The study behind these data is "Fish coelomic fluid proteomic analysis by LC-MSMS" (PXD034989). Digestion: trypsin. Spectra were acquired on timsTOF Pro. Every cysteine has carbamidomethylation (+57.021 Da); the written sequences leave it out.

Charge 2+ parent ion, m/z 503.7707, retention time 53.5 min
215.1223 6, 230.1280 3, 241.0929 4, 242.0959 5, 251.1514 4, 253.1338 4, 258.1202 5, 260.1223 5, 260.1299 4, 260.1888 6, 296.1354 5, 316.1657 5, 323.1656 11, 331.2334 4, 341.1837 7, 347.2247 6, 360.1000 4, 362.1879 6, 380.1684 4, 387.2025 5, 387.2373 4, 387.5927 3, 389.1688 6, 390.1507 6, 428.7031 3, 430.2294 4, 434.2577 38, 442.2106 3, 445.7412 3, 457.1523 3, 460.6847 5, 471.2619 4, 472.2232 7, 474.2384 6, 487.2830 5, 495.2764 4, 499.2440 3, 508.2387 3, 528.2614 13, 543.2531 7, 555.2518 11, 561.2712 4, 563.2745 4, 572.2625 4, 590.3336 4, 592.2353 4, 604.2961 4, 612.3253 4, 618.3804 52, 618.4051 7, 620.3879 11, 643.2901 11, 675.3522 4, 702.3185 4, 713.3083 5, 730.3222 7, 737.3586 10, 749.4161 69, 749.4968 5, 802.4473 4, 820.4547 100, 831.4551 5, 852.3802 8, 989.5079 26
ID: WAMIASSLK
Match probability: 0.99
Elemental formula: C46H75N11O12S; Precursor error: -4.9 ppm; Cleavages seen: 5 of 8; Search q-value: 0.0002; Neutral mass: 1005.527 Da; Residues whose order the peaks leave open: I4-A5, S7-K9
Fragment assignments: y8 (820.4547); y7 (749.4161); y6 (618.3804); y4 (434.2577); b3 (389.1688); y3 (347.2247); b2 (258.1202); int AMI (316.1657); int AMIA (387.2025); y5-H2O (487.2830); y8-H2O (802.4473); a2 (230.1280)